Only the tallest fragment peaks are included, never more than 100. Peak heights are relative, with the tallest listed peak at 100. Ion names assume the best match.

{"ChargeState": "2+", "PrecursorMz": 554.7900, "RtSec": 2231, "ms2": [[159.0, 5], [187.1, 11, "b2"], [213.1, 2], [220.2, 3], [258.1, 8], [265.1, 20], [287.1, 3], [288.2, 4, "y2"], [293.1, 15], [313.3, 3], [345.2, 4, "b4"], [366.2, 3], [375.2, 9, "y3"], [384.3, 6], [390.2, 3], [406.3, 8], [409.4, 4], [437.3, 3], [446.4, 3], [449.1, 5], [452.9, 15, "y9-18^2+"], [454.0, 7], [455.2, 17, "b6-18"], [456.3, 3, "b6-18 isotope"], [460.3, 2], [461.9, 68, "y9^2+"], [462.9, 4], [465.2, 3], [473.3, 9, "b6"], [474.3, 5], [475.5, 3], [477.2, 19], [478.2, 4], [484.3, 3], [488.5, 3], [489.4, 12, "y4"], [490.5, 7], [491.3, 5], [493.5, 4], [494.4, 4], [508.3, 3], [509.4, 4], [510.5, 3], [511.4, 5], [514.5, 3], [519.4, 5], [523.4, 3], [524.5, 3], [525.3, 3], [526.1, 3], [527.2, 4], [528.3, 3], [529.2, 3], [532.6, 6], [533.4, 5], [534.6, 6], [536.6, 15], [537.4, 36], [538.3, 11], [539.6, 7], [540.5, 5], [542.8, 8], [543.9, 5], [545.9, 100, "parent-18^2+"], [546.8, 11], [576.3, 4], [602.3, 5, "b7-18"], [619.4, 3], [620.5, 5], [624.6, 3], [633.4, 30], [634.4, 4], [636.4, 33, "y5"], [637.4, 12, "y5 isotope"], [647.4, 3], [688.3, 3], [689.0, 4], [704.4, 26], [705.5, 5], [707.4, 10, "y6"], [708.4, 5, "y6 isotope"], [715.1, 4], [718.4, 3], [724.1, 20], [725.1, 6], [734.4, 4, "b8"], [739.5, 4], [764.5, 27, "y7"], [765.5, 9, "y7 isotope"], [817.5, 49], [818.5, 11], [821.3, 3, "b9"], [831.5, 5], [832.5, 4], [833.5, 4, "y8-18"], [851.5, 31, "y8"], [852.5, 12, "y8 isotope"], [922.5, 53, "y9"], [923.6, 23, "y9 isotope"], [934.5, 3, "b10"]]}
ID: SVASGAFNSLR
Confidence in the match: confident
PTMs: none | Formula: C47H77N15O16 | Error: -1.6 ppm | Share of listed intensity explained: 48% | Cleavages seen: 9 of 10

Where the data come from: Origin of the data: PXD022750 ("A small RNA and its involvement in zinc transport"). In terms of species, the sample is from Haloferax volcanii. The sample: strain: H66; genotype: wild type; material: cells; extract: cytosolic fraction; medium: Hv-Ca medium with uracil; time: exponential phase (OD650 0.6-0.74). Digestion protease: trypsin. For these measurements the instrument was LTQ Orbitrap Velos and fragmentation was done by CID. Low-resolution MS/MS; allow 0.5 m/z on fragment masses.